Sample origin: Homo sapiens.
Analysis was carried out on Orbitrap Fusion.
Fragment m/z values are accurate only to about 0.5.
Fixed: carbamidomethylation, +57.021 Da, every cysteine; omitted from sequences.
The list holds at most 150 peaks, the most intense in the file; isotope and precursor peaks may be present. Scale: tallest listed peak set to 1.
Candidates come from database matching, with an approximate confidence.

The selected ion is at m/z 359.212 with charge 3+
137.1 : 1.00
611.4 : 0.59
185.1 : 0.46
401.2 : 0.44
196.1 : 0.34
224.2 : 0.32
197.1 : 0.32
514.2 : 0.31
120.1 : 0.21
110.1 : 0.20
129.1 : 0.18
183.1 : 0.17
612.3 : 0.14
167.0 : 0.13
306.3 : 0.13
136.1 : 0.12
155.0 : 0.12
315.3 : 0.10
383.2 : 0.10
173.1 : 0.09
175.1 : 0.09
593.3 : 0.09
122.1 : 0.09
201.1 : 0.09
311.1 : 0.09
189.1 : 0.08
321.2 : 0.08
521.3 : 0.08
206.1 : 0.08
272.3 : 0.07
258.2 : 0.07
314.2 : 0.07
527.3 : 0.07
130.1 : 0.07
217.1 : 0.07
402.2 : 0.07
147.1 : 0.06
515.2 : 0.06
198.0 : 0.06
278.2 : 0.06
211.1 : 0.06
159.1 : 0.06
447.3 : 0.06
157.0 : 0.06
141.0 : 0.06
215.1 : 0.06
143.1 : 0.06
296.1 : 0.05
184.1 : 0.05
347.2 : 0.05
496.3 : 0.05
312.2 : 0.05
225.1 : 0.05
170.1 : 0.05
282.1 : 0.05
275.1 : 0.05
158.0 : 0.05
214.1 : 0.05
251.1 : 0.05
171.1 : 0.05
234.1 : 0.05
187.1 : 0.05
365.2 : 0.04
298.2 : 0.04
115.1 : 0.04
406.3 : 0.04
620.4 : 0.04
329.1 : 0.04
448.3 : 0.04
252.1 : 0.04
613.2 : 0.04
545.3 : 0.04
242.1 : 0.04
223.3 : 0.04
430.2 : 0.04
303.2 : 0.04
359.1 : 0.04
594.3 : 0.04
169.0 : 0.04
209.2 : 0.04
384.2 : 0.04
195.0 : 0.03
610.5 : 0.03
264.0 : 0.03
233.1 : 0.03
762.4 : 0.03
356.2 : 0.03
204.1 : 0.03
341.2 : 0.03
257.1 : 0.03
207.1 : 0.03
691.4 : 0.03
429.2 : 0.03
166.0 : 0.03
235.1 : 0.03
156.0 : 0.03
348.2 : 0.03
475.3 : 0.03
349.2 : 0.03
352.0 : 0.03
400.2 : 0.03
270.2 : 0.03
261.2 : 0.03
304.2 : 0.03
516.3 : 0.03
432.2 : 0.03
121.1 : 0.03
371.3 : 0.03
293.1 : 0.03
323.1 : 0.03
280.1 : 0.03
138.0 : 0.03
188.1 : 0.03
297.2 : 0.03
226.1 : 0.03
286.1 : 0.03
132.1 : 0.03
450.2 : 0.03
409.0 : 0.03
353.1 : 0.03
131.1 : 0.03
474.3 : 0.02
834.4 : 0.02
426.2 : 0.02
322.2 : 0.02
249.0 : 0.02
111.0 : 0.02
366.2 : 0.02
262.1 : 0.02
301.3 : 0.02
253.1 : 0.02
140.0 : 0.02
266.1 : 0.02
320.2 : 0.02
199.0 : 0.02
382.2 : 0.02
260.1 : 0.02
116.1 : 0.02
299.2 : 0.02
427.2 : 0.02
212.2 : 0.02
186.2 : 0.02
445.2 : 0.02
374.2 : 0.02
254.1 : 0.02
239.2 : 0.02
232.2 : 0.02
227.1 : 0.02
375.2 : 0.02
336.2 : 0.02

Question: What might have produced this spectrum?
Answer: QLSK(+8)PLSER(+10) 0.99

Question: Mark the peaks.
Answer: 611.4 [y5] | 185.1 [y1] | 401.2 [y3] | 224.2 [b2-H2O or b4-H2O 2+] | 514.2 [y4] | 612.3 [y5 isotope] | 167.0 [y1-H2O] | 306.3 [y5 2+] | 383.2 [y3-H2O] | 593.3 [y5-H2O] | 201.1 [y3 2+] | 311.1 [b3-H2O] | 402.2 [y3 isotope] | 515.2 [y4 isotope] | 594.3 [y5-H2O isotope] | 384.2 [y3-H2O isotope] | 762.4 [b7] | 834.4 [y7]

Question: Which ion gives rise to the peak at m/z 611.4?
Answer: m/z 611.4 is labelled y5, which refers to the last 5 residues (PLSER), charge 1+.